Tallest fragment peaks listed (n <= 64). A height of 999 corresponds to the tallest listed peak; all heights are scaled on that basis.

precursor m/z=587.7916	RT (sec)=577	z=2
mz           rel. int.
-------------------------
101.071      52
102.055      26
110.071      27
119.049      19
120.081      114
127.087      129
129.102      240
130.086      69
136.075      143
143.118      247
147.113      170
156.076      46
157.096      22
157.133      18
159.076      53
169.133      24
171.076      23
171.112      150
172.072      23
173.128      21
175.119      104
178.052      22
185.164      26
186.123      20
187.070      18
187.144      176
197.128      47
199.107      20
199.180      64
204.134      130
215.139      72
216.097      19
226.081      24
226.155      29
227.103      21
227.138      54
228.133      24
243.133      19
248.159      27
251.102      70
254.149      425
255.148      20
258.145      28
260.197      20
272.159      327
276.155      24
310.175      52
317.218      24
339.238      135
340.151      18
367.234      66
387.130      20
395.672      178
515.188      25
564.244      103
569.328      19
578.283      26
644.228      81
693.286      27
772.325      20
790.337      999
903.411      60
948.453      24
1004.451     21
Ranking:
1. GLTIPEC[+57.0215]QEK, 99%
Modified residues: carbamidomethylation on C7 | Molecular formula: C49H83N13O18S | Calculated mass: 1173.5700 Da | Matched intensity: 68% | Bond coverage: 7 of 9 | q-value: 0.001 | Neutral mass: 1173.569 Da | Order taken from the database: G1-L2, C7-Q8
Peak labels: 147.113 y1, 276.155 y2, 564.244 y4, 693.286 y5, 790.337 y6, 395.672 y6 2+, 171.112 b2, 272.159 b3, 129.102 y1-H2O, 130.086 y1-NH3, 258.145 y2-H2O, 772.325 y6-H2O, 254.149 b3-H2O, 367.234 b4-H2O, 143.118 a2, 187.144 int LT-CO, 197.128 int LT-H2O, 199.107 int PE-CO, 215.139 int LT, 227.103 int PE, 387.130 int PEC[+57.0215], 515.188 int PEC[+57.0215]Q, 644.228 int PEC[+57.0215]QE, 101.071 Imm-Q, 102.055 Imm-E

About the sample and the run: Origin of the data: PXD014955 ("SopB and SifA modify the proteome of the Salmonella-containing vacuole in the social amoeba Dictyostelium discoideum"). Species in the dataset: Dictyostelium discoideum and Salmonella enterica subsp. enterica serovar Typhimurium str. 14028S. Conditions of this sample: fraction: gel slice 4. The protease here was trypsin. The peptide ions were fragmented by HCD; the mass spectrometer was Q Exactive.